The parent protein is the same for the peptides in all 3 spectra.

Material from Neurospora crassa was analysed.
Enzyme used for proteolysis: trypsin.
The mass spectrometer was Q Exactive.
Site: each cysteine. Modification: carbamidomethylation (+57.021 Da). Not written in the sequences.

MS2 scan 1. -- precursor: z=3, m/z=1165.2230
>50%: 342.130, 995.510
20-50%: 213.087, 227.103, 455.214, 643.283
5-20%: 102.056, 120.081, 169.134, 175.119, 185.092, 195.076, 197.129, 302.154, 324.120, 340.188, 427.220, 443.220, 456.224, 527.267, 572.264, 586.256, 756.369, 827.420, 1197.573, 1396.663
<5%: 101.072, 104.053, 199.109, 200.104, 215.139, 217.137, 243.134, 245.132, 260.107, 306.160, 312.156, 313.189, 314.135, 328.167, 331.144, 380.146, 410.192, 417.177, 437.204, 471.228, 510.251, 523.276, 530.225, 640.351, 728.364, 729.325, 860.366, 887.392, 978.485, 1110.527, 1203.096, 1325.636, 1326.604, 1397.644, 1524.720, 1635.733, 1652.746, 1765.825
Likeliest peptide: DPEIMGIMSDPVMQAILQQAQSDPAALAEHMR
Confidence: 0.99
Peaks accounted for:
| m/z | ion |
|---|---|
| 342.130 | b3 |
| 995.510 | y9 |
| 643.283 | b6 |
| 455.214 | b4 |
| 213.087 | b2 |
| 227.103 | int PE |
| 756.369 | b7 |
| 324.120 | b3-H2O |
| 340.188 | int PEI |
| 102.056 | imm E |
| 185.092 | a2 |
| 427.220 | a4 |
| 456.224 | int QQAQ |
| 443.220 | y3 |
| 527.267 | int PVMQA |
| 586.256 | b5 |
| 302.154 | int IMG |
| 1197.573 | y11 |
| 197.129 | int PV |
| 1396.663 | y13 |
| 175.119 | y1 |
| 169.134 | int PV-CO |
| 572.264 | y4 |
| 827.420 | y7 |
| 195.076 | b2-H2O |
| 104.053 | imm M |
| 1524.720 | y14 |
| 978.485 | y9-NH3 |
| 306.160 | y2 |
| 1325.636 | y12 |
| 199.109 | int PE-CO |
| 314.135 | a3 |
| 640.351 | int PVMQAI |
| 328.167 | int PVM |
| 437.204 | b4-H2O |
| 260.107 | int MQ |
| 1110.527 | y10 |
| 471.228 | int PEIM |
| 200.104 | int QA |
| 245.132 | int IM |
| 331.144 | int MQA |
| 887.392 | b8 |
| 101.072 | imm Q |
| 313.189 | int QAI |
| 1203.096 | y22²⁺ |
| 1635.733 | y15-NH3 |
| 312.156 | int DPV |
| 217.137 | int IM-CO |
| 215.139 | int EI-CO |
| 728.364 | a7 |
| 243.134 | int EI |

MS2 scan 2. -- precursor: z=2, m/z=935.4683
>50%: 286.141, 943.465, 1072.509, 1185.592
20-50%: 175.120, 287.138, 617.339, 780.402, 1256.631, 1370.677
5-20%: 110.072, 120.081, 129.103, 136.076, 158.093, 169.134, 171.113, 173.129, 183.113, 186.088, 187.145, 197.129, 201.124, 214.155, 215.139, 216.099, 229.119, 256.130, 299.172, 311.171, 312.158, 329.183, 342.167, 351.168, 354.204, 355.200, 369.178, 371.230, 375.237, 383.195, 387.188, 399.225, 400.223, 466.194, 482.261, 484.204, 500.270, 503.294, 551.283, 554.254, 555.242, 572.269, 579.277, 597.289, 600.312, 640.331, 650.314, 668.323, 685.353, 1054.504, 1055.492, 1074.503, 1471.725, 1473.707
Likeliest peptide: LGDLTNAIEYYNQSLR
Confidence: 0.99
Peaks accounted for:
| m/z | ion |
|---|---|
| 1072.509 | y8 |
| 286.141 | b3 |
| 1185.592 | y9 |
| 943.465 | y7 |
| 780.402 | y6 |
| 1370.677 | y11 |
| 175.120 | y1 |
| 1256.631 | y10 |
| 617.339 | y5 |
| 287.138 | int TNA |
| 1471.725 | y12 |
| 371.230 | a4 |
| 387.188 | int GDLT |
| 216.099 | int TN |
| 215.139 | int LT |
| 201.124 | int SL |
| 375.237 | y3 |
| 503.294 | y4 |
| 685.353 | b7 |
| 171.113 | b2 |
| 400.223 | int LTNA |
| 668.323 | b7-NH3 |
| 1054.504 | y8-H2O |
| 197.129 | int LT-H2O |
| 136.076 | imm Y |
| 1055.492 | y8-NH3 |
| 299.172 | int NAI |
| 482.261 | b5-H2O |
| 187.145 | int LT-CO |
| 311.171 | int LTN-H2O |
| 600.312 | y5-NH3 |
| 329.183 | int LTN |
| 229.119 | int DL |
| 183.113 | int SL-H2O |
| 399.225 | b4 |
| 597.289 | b6-NH3 |
| 500.270 | b5 |
| 158.093 | y1-NH3 |
| 173.129 | int SL-CO |
| 186.088 | int NA |

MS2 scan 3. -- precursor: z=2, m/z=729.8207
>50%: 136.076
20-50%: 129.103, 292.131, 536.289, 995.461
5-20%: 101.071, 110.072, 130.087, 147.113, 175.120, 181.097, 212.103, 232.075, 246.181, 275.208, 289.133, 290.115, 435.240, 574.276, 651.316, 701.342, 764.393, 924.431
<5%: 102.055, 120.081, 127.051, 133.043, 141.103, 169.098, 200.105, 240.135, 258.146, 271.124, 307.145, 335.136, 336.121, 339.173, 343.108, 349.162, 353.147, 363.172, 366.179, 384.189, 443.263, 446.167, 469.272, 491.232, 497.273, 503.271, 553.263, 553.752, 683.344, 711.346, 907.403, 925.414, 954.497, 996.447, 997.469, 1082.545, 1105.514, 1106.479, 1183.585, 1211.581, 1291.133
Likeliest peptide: GDYQACIDTCKK
Confidence: 0.99
Peaks accounted for:
| m/z | ion |
|---|---|
| 136.076 | imm Y |
| 995.461 | y8 |
| 129.103 | y1-H2O |
| 536.289 | y4 |
| 292.131 | int YQ |
| 924.431 | y7 |
| 147.113 | y1 |
| 651.316 | y5 |
| 289.133 | int CK |
| 764.393 | y6 |
| 101.071 | imm Q |
| 435.240 | y3 |
| 130.087 | y1-NH3 |
| 275.208 | y2 |
| 232.075 | int AC |
| 1105.514 | y9-H2O |
| 133.043 | imm C(cam) |
| 336.121 | b3 |
| 553.752 | y9-NH3²⁺ |
| 907.403 | y7-NH3 |
| 553.263 | y9-H2O²⁺ |
| 446.167 | b4-H2O |
| 200.105 | int QA |

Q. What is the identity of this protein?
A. Heat shock protein STI1 (NCU00714, Q7SET2).

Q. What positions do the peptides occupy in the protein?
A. GDYQACIDTCKK (299-310), LGDLTNAIEYYNQSLR (339-354), DPEIMGIMSDPVMQAILQQAQSDPAALAEHMR (526-557).

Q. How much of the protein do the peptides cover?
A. They cover 10% of the protein, 60 of its 578 residues.